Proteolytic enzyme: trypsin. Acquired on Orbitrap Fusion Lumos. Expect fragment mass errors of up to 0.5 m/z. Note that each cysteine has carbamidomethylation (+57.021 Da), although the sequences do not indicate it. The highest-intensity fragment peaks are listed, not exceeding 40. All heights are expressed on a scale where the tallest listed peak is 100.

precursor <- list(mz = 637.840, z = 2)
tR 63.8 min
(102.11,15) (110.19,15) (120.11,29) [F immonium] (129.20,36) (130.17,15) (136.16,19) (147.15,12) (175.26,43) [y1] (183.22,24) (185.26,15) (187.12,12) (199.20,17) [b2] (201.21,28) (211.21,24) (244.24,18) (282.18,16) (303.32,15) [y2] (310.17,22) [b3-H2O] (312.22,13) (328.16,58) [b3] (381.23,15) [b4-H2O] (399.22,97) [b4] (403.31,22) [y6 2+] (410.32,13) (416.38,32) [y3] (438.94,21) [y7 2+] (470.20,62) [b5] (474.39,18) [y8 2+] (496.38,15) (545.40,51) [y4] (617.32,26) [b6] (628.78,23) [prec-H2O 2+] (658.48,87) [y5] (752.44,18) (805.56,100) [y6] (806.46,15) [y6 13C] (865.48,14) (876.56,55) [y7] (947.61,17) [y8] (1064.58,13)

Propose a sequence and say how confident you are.
[-17.0265]-QSEAAFLEIKR (confidence 99%)